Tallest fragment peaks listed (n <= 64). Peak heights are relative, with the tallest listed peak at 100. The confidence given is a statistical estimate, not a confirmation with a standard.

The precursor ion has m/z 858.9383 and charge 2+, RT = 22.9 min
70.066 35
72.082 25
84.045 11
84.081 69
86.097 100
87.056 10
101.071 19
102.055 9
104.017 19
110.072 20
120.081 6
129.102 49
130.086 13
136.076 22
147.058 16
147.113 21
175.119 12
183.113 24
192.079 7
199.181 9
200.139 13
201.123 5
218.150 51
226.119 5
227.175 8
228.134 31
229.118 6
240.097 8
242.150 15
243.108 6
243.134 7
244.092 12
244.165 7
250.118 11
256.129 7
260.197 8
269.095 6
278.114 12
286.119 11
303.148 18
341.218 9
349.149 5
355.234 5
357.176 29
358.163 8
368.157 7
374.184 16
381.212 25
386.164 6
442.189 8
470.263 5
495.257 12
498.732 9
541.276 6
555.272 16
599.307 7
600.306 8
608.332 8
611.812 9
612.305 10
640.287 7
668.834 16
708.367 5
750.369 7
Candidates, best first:
#1 C[+71.0371]KAEHDQLLLNYAK 0.99
Mods: propionamide on C1; Elemental formula: C75H121N21O23S; Theoretical neutral mass: 1715.8665 Da; Precursor mass error: -2.6 ppm; Intensity explained: 76%; Bond coverage: 10 of 13; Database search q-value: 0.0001; Stretches of unproven order: C1-K2, E4-H5, D6-Q7
Peak assignments:
70.066 35 ?
72.082 25 ?
84.045 11 imm E-H2O
84.081 69 imm K-NH3
86.097 100 imm L/I
87.056 10 imm N
101.071 19 imm Q
102.055 9 imm E
104.017 19 ?
110.072 20 imm H
120.081 6 ?
129.102 49 y1-H2O
130.086 13 y1-NH3
136.076 22 imm Y
147.058 16 a1
147.113 21 y1
175.119 12 ?
183.113 24 ?
192.079 7 ?
199.181 9 int(LL-CO)
200.139 13 y2-H2O
201.123 5 y2-NH3
218.150 51 y2
226.119 5 ?
227.175 8 int(LL)
228.134 31 int(LN)
229.118 6 ?
240.097 8 ?
242.150 15 int(QL)
243.108 6 ?
243.134 7 ?
244.092 12 int(DQ)
244.165 7 ?
250.118 11 int(NY-CO)
256.129 7 ?
260.197 8 ?
269.095 6 ?
278.114 12 int(NY)
286.119 11 b2-NH3
303.148 18 b2
341.218 9 int(LLN)
349.149 5 int(NYA)
355.234 5 int(QLL)
357.176 29 int(DQL)
358.163 8 ?
368.157 7 ?
374.184 16 b3
381.212 25 y3
386.164 6 ?
442.189 8 b7^2+
470.263 5 int(DQLL)
495.257 12 y4
498.732 9 b8^2+
541.276 6 ?
555.272 16 b9^2+
599.307 7 y10-NH3^2+
600.306 8 ?
608.332 8 y5
611.812 9 b10^2+
612.305 10 ?
640.287 7 b5
668.834 16 b11^2+
708.367 5 ?
750.369 7 b12^2+

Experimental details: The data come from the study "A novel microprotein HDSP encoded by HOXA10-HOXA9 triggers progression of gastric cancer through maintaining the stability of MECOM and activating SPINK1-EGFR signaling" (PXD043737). This sample is of Homo sapiens origin. Cleavage enzyme: trypsin. Peptides were fragmented with HCD and the spectra were recorded on Q Exactive HF.